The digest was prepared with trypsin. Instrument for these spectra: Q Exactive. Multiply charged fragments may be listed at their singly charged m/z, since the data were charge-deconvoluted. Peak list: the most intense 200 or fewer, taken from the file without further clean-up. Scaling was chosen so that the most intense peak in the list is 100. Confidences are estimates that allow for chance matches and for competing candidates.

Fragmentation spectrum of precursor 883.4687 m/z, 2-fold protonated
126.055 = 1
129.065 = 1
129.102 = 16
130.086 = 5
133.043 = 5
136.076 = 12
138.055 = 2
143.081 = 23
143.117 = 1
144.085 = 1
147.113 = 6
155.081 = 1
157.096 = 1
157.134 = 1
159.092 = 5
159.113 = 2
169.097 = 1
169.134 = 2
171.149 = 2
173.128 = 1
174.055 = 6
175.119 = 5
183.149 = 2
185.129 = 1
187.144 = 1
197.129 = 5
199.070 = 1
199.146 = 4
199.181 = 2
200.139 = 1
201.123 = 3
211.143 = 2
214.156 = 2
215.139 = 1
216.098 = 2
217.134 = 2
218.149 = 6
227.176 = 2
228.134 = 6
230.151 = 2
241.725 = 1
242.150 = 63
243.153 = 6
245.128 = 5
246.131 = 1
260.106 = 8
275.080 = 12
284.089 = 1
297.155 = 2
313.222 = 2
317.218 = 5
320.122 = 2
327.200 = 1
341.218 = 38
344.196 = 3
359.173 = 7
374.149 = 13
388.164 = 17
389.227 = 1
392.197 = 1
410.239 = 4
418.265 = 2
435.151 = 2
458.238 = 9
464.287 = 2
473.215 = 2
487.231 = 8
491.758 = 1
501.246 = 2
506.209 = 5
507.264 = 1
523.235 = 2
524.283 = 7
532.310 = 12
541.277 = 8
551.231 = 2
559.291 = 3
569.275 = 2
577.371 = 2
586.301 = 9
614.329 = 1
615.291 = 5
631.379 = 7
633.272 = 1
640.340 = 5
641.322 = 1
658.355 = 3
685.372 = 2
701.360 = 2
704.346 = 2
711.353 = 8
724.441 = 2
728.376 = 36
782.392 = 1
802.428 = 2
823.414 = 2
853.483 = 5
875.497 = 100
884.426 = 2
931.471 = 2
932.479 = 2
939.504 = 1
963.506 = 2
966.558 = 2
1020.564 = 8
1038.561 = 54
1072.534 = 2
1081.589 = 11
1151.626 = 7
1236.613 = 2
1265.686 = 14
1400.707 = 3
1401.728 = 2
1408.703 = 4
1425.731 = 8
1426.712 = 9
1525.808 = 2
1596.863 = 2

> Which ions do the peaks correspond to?
y1+ (147.113), y2+ (218.149), y3+ (317.218), y4+ (418.265), y5+ (532.310), y6+ (631.379), y8+ (875.497), y9+ (1038.561), y11+ (1265.686), b1+ (143.081), b2+ (242.150), b3+ (341.218), b4+ (501.246), b5+ (615.291), b6+ (728.376), y1-H2O+ (129.102), y1-NH3+ (130.086), y2-H2O+ (200.139), y2-NH3+ (201.123), y12-NH3+ (1408.703), b6-NH3+ (711.353), a2+ (214.156), a3+ (313.222), int. VV-CO (171.149), int. VV (199.146), int. NT (216.098), int. PF-CO (217.134), int. NL (228.134), int. PF (245.128), int. VC[Carbamidomethyl] (260.106), int. C[Carbamidomethyl]N (275.080), int. PFV (344.196), int. VVC[Carbamidomethyl] (359.173), int. VC[Carbamidomethyl]N (374.149), int. C[Carbamidomethyl]NL (388.164), int. PFVN (458.238), int. VVC[Carbamidomethyl]N (473.215), int. VC[Carbamidomethyl]NL (487.231), int. C[Carbamidomethyl]NLY (551.231), int. PFVNT (559.291), int. PFVNTV (658.355), C(cam) immonium (133.043), Y immonium (136.076), b1+ iso1 (144.085), b2+ iso1 (243.153), int. PF iso1 (246.131)

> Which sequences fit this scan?
[Carbamyl]-VVVC[Carbamidomethyl]NLYPFVNTVAK
Conf.: very likely